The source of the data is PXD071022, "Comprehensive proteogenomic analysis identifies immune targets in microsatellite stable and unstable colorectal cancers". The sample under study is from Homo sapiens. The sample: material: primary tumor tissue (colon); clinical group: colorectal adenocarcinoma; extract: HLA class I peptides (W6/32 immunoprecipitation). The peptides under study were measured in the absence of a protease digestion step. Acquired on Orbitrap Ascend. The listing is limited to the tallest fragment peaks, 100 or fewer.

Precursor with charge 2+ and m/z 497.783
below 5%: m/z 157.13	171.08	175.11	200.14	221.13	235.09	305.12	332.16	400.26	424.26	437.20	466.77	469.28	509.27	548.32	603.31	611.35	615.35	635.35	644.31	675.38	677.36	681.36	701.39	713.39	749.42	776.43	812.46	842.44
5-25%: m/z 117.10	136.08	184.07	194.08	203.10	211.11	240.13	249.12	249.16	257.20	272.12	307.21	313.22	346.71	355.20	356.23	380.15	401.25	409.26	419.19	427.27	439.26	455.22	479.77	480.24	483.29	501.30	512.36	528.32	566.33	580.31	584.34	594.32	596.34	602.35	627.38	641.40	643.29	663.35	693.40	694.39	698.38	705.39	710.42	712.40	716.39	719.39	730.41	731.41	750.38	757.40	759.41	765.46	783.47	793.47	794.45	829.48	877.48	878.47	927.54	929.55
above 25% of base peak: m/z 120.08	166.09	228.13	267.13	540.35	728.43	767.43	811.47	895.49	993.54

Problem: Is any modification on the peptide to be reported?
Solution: No modifications to list.

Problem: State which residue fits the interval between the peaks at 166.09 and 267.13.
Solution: The difference is 101.04, which corresponds to threonine (T), residue mass 101.05.

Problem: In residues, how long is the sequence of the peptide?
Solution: 9 residues in total.

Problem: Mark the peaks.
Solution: 166.09 [y1], 267.13 [y2], 455.22 [y4], 767.43 [y7], 895.49 [y8], 228.13 [b2], 356.23 [b3], 427.27 [b4], 540.35 [b5], 627.38 [b6], 728.43 [b7], 829.48 [b8], 249.12 [y2-H2O], 437.20 [y4-H2O], 749.42 [y7-H2O], 877.48 [y8-H2O], 878.47 [y8-NH3], 211.11 [b2-NH3], 409.26 [b4-H2O], 710.42 [b7-H2O], 811.47 [b8-H2O], 200.14 [a2], 512.36 [a5], 175.11 [internal-TT-CO], 203.10 [internal-TT], 313.22 [internal-KAI], 400.26 [internal-KAIS], 120.08 [Imm-F]

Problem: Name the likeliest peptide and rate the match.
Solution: VQKAISTTF
P(correct): 0.99

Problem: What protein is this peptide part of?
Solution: Tensin-4 (TNS4, Q8IZW8), residues 601 to 609.

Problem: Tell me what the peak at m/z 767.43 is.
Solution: Assignment for m/z 767.43: y7, i.e. the last 7 residues (KAISTTF), charge 1+.

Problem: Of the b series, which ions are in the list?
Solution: b2, b3, b4, b5, b6, b7 and b8.

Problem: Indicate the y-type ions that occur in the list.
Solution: y1, y2, y4, y7 and y8.